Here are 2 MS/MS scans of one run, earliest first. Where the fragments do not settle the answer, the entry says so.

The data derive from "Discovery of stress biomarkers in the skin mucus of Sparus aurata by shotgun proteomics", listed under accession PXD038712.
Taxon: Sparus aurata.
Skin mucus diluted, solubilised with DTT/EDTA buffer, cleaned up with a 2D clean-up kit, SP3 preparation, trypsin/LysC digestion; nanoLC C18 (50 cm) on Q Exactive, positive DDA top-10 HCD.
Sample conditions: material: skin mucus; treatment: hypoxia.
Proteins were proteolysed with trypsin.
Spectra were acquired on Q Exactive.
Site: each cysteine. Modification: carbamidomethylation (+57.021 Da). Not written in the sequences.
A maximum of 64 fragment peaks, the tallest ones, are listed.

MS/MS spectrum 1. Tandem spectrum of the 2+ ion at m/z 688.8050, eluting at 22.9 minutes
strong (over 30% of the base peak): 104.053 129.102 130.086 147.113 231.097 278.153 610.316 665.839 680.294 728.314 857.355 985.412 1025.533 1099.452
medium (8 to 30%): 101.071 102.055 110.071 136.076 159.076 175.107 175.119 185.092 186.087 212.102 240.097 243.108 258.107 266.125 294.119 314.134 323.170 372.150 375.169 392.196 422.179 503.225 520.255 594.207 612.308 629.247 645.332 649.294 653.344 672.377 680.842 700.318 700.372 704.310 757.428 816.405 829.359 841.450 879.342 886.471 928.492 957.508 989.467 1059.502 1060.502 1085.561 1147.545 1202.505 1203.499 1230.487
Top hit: CRN(-17.03)NTVEQNMK (outside chance, 35%) or CRNN(-17.03)TVEQNMK (outside chance, 35%)
The fragments leave the site open.
Fragment matches (first sequence):
101.071,imm. Q
102.055,imm. E
104.053,imm. M
129.102,y_1-18
130.086,y_1-17
147.113,y_1
278.153,y_2
372.150,internal EQN
375.169,y_3-17
392.196,y_3
503.225,y_4-17
520.255,y_4
629.247,b_5
649.294,y_5
680.294,p-17^2
700.318,a_6
728.314,b_6
829.359,a_7
857.355,b_7
985.412,b_8
1099.452,b_9
1202.505,a_10
1230.487,b_10

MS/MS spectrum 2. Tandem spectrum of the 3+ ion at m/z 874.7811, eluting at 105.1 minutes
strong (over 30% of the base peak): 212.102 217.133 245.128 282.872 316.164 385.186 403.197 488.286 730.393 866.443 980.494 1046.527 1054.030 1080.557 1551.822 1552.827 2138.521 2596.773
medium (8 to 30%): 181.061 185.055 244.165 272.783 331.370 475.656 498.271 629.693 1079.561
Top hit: PFASLPNNETPLYVVNHGETGPIR (probable, 90%)
Formula: C118H180N32O36
Precursor mass error: -0.9 ppm
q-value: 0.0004
From protein: SEC24 homolog D, COPII coat complex component (SEC24D, A0A671YUA6)
Location: 438-461
Order taken from the database: P1-F2, P6-T10, P11-V14, H17-R24
Fragment matches:
212.102,internal PN
217.133,a_2
245.128,b_2
316.164,b_3
385.186,b_4-18
403.197,b_4
498.271,b_5-18
866.443,y_8
980.494,y_9
1054.030,y_19^2
1079.561,y_10
1080.557,y_10 iso1
1551.822,y_14
1552.827,y_14 iso1